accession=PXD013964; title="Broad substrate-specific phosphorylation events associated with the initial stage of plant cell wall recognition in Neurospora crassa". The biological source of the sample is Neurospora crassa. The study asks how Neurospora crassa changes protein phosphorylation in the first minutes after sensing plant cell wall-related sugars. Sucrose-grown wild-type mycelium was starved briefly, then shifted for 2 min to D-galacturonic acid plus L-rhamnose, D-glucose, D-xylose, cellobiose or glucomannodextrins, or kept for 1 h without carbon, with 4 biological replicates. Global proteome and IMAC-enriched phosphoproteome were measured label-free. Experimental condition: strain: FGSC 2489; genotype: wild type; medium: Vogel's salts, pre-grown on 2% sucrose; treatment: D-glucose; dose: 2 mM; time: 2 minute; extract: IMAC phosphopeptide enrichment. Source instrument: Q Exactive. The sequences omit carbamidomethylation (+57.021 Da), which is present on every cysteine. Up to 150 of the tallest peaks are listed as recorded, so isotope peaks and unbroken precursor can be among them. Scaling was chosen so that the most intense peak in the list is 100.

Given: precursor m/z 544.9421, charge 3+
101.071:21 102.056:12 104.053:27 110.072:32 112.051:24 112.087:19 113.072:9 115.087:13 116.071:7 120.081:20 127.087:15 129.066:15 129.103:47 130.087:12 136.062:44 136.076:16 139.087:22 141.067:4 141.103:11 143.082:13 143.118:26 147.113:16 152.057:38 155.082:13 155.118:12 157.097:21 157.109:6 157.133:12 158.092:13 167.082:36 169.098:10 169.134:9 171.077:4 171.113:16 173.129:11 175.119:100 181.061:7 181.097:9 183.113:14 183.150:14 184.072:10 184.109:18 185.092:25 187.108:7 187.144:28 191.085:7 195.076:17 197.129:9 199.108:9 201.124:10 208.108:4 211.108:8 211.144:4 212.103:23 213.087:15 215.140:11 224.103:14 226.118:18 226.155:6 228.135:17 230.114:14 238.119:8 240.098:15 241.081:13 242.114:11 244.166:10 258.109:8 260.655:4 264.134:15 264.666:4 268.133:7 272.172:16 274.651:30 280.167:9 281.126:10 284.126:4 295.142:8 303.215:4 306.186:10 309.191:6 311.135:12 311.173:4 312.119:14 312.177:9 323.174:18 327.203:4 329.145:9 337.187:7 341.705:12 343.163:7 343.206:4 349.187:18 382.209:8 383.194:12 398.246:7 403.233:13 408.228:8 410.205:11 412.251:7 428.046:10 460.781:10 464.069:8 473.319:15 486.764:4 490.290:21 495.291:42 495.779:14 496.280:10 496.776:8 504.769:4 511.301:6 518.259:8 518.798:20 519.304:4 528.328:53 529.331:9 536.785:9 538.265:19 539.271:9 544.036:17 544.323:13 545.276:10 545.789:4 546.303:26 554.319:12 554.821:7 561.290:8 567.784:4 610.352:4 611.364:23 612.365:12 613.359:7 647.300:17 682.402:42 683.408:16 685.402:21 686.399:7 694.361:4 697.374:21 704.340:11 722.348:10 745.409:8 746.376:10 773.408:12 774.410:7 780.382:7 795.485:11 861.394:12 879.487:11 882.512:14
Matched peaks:
175.119  y1
528.328  y4
682.402  y6-H3PO4
611.364  y5-H3PO4
490.290  y9-H3PO4++
101.071  a1
518.798  y10-H3PO4++
538.265  b6-H2O
112.087  imm. R-NH3
226.118  int(AGP)
228.135  int(VAG)
683.408  y6-H3PO4 M+1
240.098  b2-H2O
312.119  b3-NH3
882.512  y8-H3PO4
224.103  int(GPS-H2O)
230.114  a2
241.081  b2-NH3
158.092  y1-NH3
311.135  b3-H2O
341.705  y6-H3PO4++
102.056  imm. E
612.365  y5-H3PO4 M+1
554.319  y11-H3PO4++
410.205  b4-H2O
242.114  int(GPS)
795.485  y7-H3PO4
306.186  y5-H3PO4++
722.348  b8-H2O
539.271  b6-H2O M+1
529.331  y4 M+1
329.145  b3
258.109  b2
613.359  y5-H3PO4 M+2
398.246  y7-H3PO4++
554.821  y11-H3PO4++ M+1
780.382  y6
511.301  y4-NH3
157.109  y1-H2O
303.215  y2
519.304  y10-H3PO4++ M+1
264.666  y4++
567.784  y10++
Likeliest peptide: QEAVAGPSLAT[+79.9663]PQKR, firm
Modifications: phosphorylation on T11
Calculated monoisotopic mass: 1631.8032 Da
Residues whose order the peaks leave open: Q1-E2, V4-A5, G6-L9, A10-T11, P12-Q13